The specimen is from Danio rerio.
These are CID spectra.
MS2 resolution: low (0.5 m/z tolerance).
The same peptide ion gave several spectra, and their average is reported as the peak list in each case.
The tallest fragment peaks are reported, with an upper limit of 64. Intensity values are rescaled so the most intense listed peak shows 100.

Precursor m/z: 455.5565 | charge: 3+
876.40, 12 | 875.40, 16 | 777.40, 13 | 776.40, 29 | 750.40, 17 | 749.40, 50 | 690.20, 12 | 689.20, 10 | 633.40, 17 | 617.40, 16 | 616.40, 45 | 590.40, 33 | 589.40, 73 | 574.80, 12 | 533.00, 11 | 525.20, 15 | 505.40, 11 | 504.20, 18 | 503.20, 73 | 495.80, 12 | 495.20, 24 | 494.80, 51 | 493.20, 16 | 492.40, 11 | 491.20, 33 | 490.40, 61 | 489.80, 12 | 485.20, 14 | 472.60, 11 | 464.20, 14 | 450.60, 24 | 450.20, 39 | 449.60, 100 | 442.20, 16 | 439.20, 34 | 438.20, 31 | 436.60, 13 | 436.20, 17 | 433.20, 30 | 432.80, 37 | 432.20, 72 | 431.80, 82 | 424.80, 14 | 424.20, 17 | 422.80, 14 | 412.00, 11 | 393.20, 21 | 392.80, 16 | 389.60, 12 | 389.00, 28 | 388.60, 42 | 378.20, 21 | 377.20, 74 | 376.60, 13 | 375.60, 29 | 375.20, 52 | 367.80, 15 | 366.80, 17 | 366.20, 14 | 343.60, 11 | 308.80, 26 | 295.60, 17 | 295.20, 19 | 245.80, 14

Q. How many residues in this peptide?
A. 12 residues in total.

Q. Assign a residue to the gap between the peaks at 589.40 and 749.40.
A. Observed 160.00, residue mass 160.03, matched to cysteine (C) with carbamidomethylation.

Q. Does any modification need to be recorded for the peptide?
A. Yes. The peptide carries the following: carbamidomethylation on C2 and carbamidomethylation on C7.

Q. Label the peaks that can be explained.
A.
245.80 → y4^2+
308.80 → b6^2+
375.20 → y6^2+
377.20 → y3
378.20 → y3 isotope
388.60 → b7^2+
431.80 → y7^2+
438.20 → b8^2+
449.60 → p-H2O^3+
485.20 → b5-H2O
490.40 → y4
494.80 → b9^2+
503.20 → b5
504.20 → b5 isotope
574.80 → y10^2+
589.40 → y5
590.40 → y5 isotope
616.40 → b6
617.40 → b6 isotope
749.40 → y6
750.40 → y6 isotope
776.40 → b7
777.40 → b7 isotope
875.40 → b8

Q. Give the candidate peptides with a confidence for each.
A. GC(+57.02)DGILC(+57.02)VLTEK
Estimated probability: 0.99

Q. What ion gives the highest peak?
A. Ion: p-H2O^3+. m/z: 449.60. Corresponds to the whole peptide after loss of water.

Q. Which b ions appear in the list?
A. b5, b6, b7, b8 and b9.

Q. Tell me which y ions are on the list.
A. y3, y4, y5, y6, y7 and y10.